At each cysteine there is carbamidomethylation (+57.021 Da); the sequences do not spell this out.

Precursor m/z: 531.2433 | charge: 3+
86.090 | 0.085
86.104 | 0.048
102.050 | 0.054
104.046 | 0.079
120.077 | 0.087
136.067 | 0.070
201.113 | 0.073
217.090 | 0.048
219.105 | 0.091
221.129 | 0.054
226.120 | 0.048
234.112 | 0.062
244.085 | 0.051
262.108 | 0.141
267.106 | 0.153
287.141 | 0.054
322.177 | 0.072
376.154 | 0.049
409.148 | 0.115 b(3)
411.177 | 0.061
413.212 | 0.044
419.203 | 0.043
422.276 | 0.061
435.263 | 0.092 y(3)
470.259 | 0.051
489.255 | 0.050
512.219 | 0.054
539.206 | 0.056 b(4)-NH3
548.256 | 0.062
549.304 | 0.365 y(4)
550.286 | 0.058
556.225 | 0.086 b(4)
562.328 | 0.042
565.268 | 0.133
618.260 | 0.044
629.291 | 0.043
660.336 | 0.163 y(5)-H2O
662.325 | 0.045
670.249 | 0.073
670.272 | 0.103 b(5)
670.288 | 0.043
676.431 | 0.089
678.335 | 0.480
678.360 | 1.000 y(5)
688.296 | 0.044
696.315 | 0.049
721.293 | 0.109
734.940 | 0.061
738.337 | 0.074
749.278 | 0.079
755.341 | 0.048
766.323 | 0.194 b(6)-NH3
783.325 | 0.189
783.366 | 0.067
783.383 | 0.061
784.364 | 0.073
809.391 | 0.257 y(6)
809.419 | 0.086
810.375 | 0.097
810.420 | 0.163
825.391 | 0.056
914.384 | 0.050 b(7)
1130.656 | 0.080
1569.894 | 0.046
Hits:
1. YMNFNLMENFRL - firm
Chemical formula: C72H106N18O19S2; Calculated mass: 1590.7323 Da; Error: -15.2 ppm; Share of listed intensity explained: 37%; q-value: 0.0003; Order taken from the database: Y1-N3, F10-L12

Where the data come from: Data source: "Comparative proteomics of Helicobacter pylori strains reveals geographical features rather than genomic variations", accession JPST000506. The sample: organism: Helicobacter pylori. Peptides were generated by digestion with trypsin.